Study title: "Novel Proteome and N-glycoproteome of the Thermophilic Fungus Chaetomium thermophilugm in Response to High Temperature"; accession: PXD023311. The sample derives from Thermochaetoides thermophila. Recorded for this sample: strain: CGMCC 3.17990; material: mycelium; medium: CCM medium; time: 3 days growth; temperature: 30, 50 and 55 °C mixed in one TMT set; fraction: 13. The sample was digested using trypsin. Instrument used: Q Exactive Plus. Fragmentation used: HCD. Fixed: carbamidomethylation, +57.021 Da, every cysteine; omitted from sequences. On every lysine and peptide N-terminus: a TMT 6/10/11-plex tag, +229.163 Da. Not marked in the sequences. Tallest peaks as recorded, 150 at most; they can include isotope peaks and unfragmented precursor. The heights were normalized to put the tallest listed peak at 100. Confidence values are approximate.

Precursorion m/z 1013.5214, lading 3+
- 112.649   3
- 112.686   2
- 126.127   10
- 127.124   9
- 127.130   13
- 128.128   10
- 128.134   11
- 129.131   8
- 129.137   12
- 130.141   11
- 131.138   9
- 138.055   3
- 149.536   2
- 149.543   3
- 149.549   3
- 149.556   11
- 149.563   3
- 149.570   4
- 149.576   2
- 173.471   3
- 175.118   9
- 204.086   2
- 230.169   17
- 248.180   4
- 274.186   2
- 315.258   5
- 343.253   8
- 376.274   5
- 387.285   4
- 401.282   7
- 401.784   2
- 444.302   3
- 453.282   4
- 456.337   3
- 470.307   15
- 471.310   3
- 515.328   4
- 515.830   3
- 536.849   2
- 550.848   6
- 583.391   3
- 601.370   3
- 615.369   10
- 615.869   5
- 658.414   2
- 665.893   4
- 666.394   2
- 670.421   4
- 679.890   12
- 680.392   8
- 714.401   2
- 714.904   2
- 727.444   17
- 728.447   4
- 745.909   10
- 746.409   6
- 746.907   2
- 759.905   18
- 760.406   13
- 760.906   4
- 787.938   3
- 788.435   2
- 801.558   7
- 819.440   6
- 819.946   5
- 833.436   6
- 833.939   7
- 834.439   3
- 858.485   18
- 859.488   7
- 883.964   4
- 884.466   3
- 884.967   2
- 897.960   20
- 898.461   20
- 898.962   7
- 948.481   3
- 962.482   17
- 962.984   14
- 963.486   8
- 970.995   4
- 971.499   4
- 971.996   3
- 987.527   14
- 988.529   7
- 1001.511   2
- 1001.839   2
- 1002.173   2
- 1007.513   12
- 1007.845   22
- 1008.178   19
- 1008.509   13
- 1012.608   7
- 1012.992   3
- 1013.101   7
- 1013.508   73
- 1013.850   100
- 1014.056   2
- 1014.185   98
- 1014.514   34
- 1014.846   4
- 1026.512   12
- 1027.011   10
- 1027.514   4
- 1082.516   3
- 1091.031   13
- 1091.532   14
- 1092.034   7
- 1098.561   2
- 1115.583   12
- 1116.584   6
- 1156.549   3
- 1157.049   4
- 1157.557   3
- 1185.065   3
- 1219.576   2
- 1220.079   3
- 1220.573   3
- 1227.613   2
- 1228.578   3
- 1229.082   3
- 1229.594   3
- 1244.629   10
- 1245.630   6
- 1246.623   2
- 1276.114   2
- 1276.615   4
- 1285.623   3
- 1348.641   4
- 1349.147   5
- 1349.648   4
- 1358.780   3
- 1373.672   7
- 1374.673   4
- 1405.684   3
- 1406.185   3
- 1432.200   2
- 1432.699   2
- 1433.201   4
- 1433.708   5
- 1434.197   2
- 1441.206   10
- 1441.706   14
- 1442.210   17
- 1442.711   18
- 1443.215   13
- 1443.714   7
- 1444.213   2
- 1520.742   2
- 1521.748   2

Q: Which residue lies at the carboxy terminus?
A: The residue is arginine (R).

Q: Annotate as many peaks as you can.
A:
| m/z | ion |
|---|---|
| 1007.845 | precursor-H2O 3+ isotope |
| 898.461 | b11 2+ isotope |
| 897.960 | b11 2+ |
| 1008.178 | precursor-H2O 3+ 2nd isotope |
| 858.485 | y8 |
| 759.905 | b9 2+ |
| 230.169 | intact tag |
| 962.482 | b12 2+ |
| 727.444 | y7 |
| 470.307 | y4 |
| 987.527 | y9 |
| 962.984 | b12 2+ isotope |
| 1091.532 | b14 2+ isotope |
| 1091.031 | b14 2+ |
| 760.406 | b9 2+ isotope |
| 1008.509 | precursor-H2O 3+ 3rd isotope |
| 127.130 | reporter ion |
| 1007.513 | precursor-H2O 3+ |
| 679.890 | b8 2+ |
| 129.137 | reporter ion |
| 1026.512 | b13 2+ |
| 1115.583 | y10 |
| 130.141 | reporter ion |
| 128.134 | reporter ion |
| 615.369 | b7 2+ |
| 126.127 | reporter ion |
| 1027.011 | b13 2+ isotope |
| 1244.629 | y11 |
| 128.128 | reporter ion |
| 175.118 | y1 |
| 127.124 | reporter ion |
| 131.138 | reporter ion |
| 129.131 | reporter ion |
| 343.253 | b1 |
| 963.486 | b12 2+ 2nd isotope |
| 680.392 | b8 2+ isotope |
| 898.962 | b11 2+ 2nd isotope |
| 833.939 | b10 2+ isotope |
| 1092.034 | b14 2+ 2nd isotope |
| 401.282 | b3 2+ |
| 859.488 | y8 isotope |
| 988.529 | y9 isotope |
| 1373.672 | y12 |
| 801.558 | b3 |
| 1245.630 | y11 isotope |
| 833.436 | b10 2+ |
| 1116.584 | y10 isotope |
| 550.848 | b6 2+ |
| 615.869 | b7 2+ isotope |
| 1349.147 | y21 2+ isotope |
| 315.258 | a1 |
| 760.906 | b9 2+ 2nd isotope |
| 453.282 | y4-NH3 |
| 1374.673 | y12 isotope |
| 1348.641 | y21 2+ |
| 1349.648 | y21 2+ 2nd isotope |
| 670.421 | y6 |
| 1027.514 | b13 2+ 2nd isotope |
| 728.447 | y7 isotope |
| 515.328 | b5 2+ |
| 1276.615 | b18-H2O 2+ isotope |
| 1157.049 | b15 2+ isotope |
| 583.391 | y5 |
| 1156.549 | b15 2+ |
| 1220.573 | b17-H2O 2+ 2nd isotope |
| 1228.578 | b17 2+ |
| 515.830 | b5 2+ isotope |
| 1229.082 | b17 2+ isotope |
| 1082.516 | b14-NH3 2+ |
| 1229.594 | b17 2+ 2nd isotope |
| 1220.079 | b17-H2O 2+ isotope |
| 1185.065 | b16 2+ |
| 1358.780 | b8 |
| 834.439 | b10 2+ 2nd isotope |
| 444.302 | b2 |
| 471.310 | y4 isotope |
| 1157.557 | b15 2+ 2nd isotope |
| 1219.576 | b17-H2O 2+ |
| 1246.623 | y11 2nd isotope |
| 1276.114 | b18-H2O 2+ |
| 1521.748 | y13 isotope |
| 1520.742 | y13 |
| 401.784 | b3 2+ isotope |
| 1098.561 | y10-NH3 |
| 274.186 | y2 |

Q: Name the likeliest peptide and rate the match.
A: ITKPMAEECFEEQEMGSLPVVR 90%

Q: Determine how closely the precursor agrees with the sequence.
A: By calculation the m/z is 1013.5182, which means an error of +3.1 ppm.

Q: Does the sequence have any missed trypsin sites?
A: None were missed.

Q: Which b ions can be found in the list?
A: b1, b2, b3, b5, b6, b7, b8, b9, b10, b11, b12, b13, b14, b15, b16 and b17.